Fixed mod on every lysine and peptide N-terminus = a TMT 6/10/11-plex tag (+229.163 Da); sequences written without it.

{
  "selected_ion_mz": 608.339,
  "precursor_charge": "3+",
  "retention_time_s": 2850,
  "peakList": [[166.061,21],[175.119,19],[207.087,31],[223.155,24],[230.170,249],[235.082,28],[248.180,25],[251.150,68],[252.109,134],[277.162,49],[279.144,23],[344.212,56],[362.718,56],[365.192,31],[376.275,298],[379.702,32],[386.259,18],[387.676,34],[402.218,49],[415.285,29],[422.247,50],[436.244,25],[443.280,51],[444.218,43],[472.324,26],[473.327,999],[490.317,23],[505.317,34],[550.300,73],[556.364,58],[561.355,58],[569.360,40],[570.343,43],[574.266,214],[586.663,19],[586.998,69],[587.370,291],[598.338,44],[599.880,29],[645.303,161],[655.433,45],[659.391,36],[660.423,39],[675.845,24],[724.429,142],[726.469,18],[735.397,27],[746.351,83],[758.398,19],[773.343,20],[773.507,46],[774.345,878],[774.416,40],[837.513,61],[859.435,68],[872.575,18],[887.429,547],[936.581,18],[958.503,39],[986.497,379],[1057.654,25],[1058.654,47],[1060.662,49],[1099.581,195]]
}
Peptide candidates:
- GDGDAEIVLHNPK (near certain)
Mods: only the fixed ones
Molecular formula: C74[13C]8H133N19[15N]2O25
Share of listed intensity explained: 79%
Bonds covered: 10 of 12
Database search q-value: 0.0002
Source protein: Juvenile hormone binding protein 7 (Jhbp7, Q9VBV4)
Precursor neutral mass: 1821.995 Da
Stretches of unproven order: G1-D2, G3-D4
Ion assignments: internal LH-28 at 223.155, tag ion at 230.170, internal LH at 251.150, internal HN at 252.109, y4^2+ at 362.718, internal LHN at 365.192, y1 at 376.275, b2 at 402.218, y2 at 473.327, y3-18 at 569.360, y3-17 at 570.343, b4 at 574.266, y3 at 587.370, b5 at 645.303, b11^2+ at 675.845, y4 at 724.429, a6 at 746.351, b6 at 774.345, y5 at 837.513, a7 at 859.435, b7 at 887.429, y6 at 936.581, a8 at 958.503, b8 at 986.497, b9 at 1099.581

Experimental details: The sample was prepared from Drosophila melanogaster. Conditions of this sample: run type: fraction series; strain: w1118; material: thorax (skeletal muscle), male; mixed conditions: age 1 week and 8 weeks; fraction: 5. Proteins were cut into peptides with trypsin. Note that the data were acquired on Orbitrap Fusion with HCD fragmentation.